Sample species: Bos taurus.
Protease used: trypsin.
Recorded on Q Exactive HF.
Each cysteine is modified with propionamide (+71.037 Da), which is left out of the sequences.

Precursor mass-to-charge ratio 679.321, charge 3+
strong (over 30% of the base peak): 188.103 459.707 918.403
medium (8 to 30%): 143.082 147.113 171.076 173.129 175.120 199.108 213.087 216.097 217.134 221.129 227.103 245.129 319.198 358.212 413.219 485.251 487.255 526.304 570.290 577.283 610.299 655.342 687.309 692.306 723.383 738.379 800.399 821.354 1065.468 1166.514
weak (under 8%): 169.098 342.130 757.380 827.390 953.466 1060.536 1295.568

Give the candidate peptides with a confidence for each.
1) NTPAPFIETFPEDEEATK, 99%

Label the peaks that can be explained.
147.113,y1
169.098,internal-PA
188.103,a2
199.108,internal-TP
216.097,b2
217.134,internal-PF-CO
227.103,internal-PE
245.129,internal-PF
319.198,y3
342.130,internal-PED
358.212,internal-PFI
413.219,internal-PAPF
459.707,y8++
487.255,internal-PFIE
526.304,internal-PAPFI
577.283,y5
610.299,b6-H2O
655.342,internal-PAPFIE
692.306,y6
723.383,b7-H2O
821.354,y7
918.403,y8
953.466,b9-H2O
1065.468,y9
1166.514,y10
1295.568,y11

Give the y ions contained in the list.
y1, y3, y5, y6, y7, y8, y9, y10 and y11.

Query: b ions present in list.
b2.

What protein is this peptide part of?
Glutamate--cysteine ligase (GCLC, A0A3Q1MN33), residues 218 to 235.

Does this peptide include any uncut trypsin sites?
None were missed.